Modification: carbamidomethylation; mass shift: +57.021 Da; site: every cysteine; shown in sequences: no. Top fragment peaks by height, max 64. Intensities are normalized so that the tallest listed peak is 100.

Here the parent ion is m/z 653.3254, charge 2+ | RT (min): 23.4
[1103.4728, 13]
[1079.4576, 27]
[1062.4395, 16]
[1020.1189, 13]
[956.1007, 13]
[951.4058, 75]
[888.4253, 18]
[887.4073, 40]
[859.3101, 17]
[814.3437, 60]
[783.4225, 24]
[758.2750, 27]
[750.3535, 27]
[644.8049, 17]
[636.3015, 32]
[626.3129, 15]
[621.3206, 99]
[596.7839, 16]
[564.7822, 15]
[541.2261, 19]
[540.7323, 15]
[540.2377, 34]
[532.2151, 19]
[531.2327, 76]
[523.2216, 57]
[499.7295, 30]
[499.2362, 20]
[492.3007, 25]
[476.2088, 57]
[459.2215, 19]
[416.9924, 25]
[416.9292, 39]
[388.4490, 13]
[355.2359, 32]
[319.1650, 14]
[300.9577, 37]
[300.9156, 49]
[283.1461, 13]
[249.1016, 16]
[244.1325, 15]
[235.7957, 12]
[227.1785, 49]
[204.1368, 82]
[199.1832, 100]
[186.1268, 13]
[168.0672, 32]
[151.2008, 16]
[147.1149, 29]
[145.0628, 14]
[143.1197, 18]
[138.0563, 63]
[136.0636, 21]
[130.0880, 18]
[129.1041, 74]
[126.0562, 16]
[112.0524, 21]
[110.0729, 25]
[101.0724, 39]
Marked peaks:
101.07: Imm-Q
110.07: Imm-H
129.10: y1-H2O
130.09: y1-NH3
147.11: y1
186.13: y2-H2O
199.18: a2
204.14: y2
227.18: b2
319.17: y3
355.24: b3
459.22: y5-CH4SO
476.21: y8 2+
492.30: b4
523.22: y5
531.23: y9-H2O 2+
540.24: y9 2+
564.78: y10-CH4SO 2+
596.78: y10 2+
621.32: parent-CH4SO 2+
644.80: parent-NH3 2+
750.35: y7-CH4SO
783.42: b6
814.34: y7
887.41: y8-CH4SO
951.41: y8
1062.44: y9-NH3
1079.46: y9
Call: IIQHYQGM(ox)DGK - 0.99
Calculated mass: 1304.6183 Da | Mass error: +13.7 ppm | Intensity explained: 63% | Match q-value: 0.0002 | Organism: Carnobacterium maltaromaticum | Order not fixed by the main ion series: Y5-Q6, G7-M8

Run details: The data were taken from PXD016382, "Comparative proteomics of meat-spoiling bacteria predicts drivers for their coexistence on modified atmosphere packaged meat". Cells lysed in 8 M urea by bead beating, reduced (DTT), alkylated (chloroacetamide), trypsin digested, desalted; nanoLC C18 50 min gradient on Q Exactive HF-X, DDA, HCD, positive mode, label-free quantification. Recorded for this sample: material: bacterial cells; medium: meat simulation medium; time: exponential growth phase. Protease for the digest: trypsin. MS/MS on Q Exactive HF-X, fragmentation by HCD.